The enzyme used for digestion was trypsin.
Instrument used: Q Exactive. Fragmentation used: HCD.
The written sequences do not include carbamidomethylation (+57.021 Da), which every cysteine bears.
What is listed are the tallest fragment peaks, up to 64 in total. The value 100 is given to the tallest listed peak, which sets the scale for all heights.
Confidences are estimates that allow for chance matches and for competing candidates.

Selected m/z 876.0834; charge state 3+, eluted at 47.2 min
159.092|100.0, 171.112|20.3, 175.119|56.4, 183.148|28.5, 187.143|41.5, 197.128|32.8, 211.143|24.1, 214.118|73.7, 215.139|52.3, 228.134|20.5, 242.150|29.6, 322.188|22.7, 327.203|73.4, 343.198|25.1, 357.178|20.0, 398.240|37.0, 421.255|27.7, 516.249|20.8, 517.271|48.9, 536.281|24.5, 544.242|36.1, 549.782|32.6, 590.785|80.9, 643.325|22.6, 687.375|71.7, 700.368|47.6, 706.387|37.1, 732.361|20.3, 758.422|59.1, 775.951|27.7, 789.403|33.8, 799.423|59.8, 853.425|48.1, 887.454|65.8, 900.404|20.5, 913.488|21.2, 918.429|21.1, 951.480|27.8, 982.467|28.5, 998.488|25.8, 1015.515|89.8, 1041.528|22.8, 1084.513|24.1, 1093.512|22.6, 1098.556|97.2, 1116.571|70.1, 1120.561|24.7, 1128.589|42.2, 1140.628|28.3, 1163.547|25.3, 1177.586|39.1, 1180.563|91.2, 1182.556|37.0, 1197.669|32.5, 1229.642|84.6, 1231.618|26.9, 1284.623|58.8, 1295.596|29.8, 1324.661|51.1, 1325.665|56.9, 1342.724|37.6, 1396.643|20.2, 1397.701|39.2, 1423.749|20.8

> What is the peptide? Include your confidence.
ELDGFQVELQATDPTEM(ox)GLDVFR
Match confidence: confident
Not ruled out: n/a

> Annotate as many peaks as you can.
175.119 [y1]; 322.188 [y2]; 421.255 [y3]; 536.281 [y4]; 706.387 [y6]; 853.425 [y7]; 982.467 [y8]; 1180.563 [y10]; 590.785 [y10^2]; 1295.596 [y11]; 1396.643 [y12]; 918.429 [b8]; 1116.571 [y10-CH4SO]; 1163.547 [y10-NH3]; 544.242 [b5-H2O]; 900.404 [b8-H2O]; 215.139 [a2]; 357.178 [int. QVE]